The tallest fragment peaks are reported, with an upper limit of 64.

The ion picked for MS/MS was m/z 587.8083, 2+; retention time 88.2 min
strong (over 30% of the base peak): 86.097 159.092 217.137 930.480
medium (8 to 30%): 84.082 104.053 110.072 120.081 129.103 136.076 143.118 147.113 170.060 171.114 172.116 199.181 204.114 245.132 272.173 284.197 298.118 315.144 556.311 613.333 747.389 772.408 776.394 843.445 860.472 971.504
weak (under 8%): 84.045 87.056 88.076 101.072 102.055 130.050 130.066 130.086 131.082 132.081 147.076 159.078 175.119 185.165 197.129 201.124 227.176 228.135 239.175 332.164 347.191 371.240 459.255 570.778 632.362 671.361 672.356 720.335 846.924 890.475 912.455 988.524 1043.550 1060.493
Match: WQLDATLAEK (prob. 99%)
Theoretical neutral mass: 1173.6030 Da
Mass error: -0.8 ppm
Cleavages seen: 6 of 9
Neutral mass: 1173.602 Da
Order not shown by the fragments: A5-L7, A8-E9
Matched peaks:
86.097 → imm L/I
159.092 → imm W
860.472 → y8
971.504 → y9-17
298.118 → b2-17
315.144 → b2
747.389 → y7
843.445 → y8-17
129.103 → y1-18
147.113 → y1
84.082 → imm K-17
84.045 → imm E-18
632.362 → y6
101.072 → imm Q
347.191 → y3
130.086 → y1-17
988.524 → y9
102.055 → imm E

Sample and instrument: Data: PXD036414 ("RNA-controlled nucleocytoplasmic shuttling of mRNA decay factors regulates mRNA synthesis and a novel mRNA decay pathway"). Sample origin: Saccharomyces cerevisiae. Experimental condition: treatment: anti-FLAG pull-down (bait Xrn1-FLAG); extract: SDS-PAGE in-gel tryptic digest. Proteins were subjected to digestion with trypsin. Run on Q Exactive, fragmented with HCD.